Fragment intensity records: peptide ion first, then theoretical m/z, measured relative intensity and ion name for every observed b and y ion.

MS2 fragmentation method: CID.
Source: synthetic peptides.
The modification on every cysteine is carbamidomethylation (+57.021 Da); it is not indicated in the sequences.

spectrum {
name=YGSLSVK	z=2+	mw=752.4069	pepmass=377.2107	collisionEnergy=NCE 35
#m/z,norm. int.,ion
147.113,0.15,y1
221.092,0.51,b2
223.652,0.01,y4++
246.181,0.06,y2
267.168,0.01,y5++
295.679,0.01,y6++
308.124,0.09,b3
333.213,0.15,y3
421.208,0.01,b4
446.297,0.15,y4
508.240,0.01,b5
533.329,0.88,y5
590.351,1.00,y6
607.309,0.01,b6
}

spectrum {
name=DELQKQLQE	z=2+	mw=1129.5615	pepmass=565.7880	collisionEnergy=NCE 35
#m/z,norm. int.,ion
245.077,0.26,b2
276.119,0.25,y2
323.182,0.01,y5++
358.161,0.25,b3
387.211,0.02,y6++
389.203,0.08,y3
428.232,0.12,b7++
443.753,0.29,y7++
486.219,0.20,b4
492.261,0.88,b8++
517.262,0.13,y4
614.314,0.10,b5
645.357,0.48,y5
742.373,0.21,b6
773.415,0.34,y6
855.457,1.00,b7
886.499,0.17,y7
983.516,0.56,b8
}

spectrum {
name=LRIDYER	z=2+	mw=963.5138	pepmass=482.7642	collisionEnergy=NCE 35
#m/z,norm. int.,ion
175.119,0.25,y1
270.192,0.09,b2
304.162,0.02,y2
331.187,0.01,b5++
348.172,0.01,y5++
383.277,0.02,b3
395.708,0.01,b6++
426.222,0.09,y6++
467.225,0.93,y3
498.303,1.00,b4
582.252,0.13,y4
661.367,0.12,b5
695.336,0.41,y5
790.409,0.65,b6
}

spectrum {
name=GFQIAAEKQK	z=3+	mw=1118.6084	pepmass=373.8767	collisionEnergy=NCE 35
#m/z,norm. int.,ion
147.113,0.01,y1
202.137,0.01,y3++
205.097,0.12,b2
266.658,0.01,y4++
275.171,0.01,y2
302.177,0.01,y5++
333.156,0.02,b3
337.695,0.02,y6++
394.237,0.18,y7++
403.266,0.01,y3
423.229,0.01,b8++
446.240,0.01,b4
458.267,1.00,y8++
487.259,0.01,b9++
517.277,0.01,b5
532.309,0.01,y4
588.314,0.01,b6
603.346,0.01,y5
674.383,0.01,y6
717.357,0.01,b7
787.467,0.01,y7
}

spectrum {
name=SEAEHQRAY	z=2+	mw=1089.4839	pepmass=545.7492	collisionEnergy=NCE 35
#m/z,norm. int.,ion
182.081,0.03,y1
217.082,0.25,b2
253.118,0.03,y2
269.143,0.01,y4++
277.614,0.01,b5++
288.119,0.13,b3
337.672,0.46,y5++
402.193,0.05,y6++
409.219,0.28,y3
417.162,0.06,b4
419.694,0.49,b7++
437.712,1.00,y7++
455.212,0.52,b8++
502.233,0.09,y8++
537.278,0.96,y4
554.221,0.12,b5
674.337,0.72,y5
682.279,0.13,b6
803.379,0.19,y6
838.380,0.04,b7
874.417,0.30,y7
909.417,0.01,b8
1003.459,0.01,y8
}

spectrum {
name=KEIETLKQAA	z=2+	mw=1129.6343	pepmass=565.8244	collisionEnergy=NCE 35
#m/z,norm. int.,ion
161.092,0.01,y2
258.145,0.10,b2
289.151,0.13,y3
301.163,0.01,b5++
316.192,0.01,y6++
371.229,0.18,b3
417.246,0.22,y4
421.753,0.03,b7++
437.256,0.02,y8++
485.782,0.29,b8++
500.271,0.16,b4
521.301,1.00,b9++
530.330,0.33,y5
601.319,0.09,b5
631.377,0.22,y6
714.403,0.46,b6
760.420,0.20,y7
842.498,0.65,b7
873.504,0.32,y8
970.557,0.06,b8
1002.547,0.27,y9
1041.594,0.01,b9
}

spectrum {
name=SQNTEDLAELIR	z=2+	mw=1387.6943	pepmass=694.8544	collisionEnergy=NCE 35
#m/z,norm. int.,ion
216.098,0.23,b2
288.203,0.23,y2
330.141,0.06,b3
401.287,0.47,y3
415.243,0.01,y7++
431.188,0.13,b4
530.288,0.55,y9++
530.330,0.55,y4
560.231,0.16,b5
587.309,0.19,y10++
601.367,0.66,y5
651.338,0.05,y11++
675.258,0.15,b6
714.451,0.27,y6
788.342,0.16,b7
829.478,0.84,y7
859.379,0.20,b8
958.520,0.54,y8
988.422,0.25,b9
1059.568,0.43,y9
1101.506,0.19,b10
1173.611,1.00,y10
1214.590,0.20,b11
}

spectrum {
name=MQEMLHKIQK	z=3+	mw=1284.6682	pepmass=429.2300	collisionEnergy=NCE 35
#m/z,norm. int.,ion
138.089,0.01,y2++
147.113,0.03,y1
260.106,0.15,b2
275.171,0.01,y2
327.208,0.04,y5++
383.750,0.03,y6++
385.670,0.16,b6++
388.255,0.04,y3
389.149,0.04,b3
449.271,0.10,y7++
449.717,0.10,b7++
506.259,0.07,b8++
513.792,0.75,y8++
516.350,0.05,y4
520.189,0.02,b4
577.821,1.00,y9++
633.273,0.01,b5
653.409,0.03,y5
766.493,0.01,y6
770.332,0.02,b6
897.534,0.01,y7
898.427,0.01,b7
1011.511,0.01,b8
1026.576,0.01,y8
}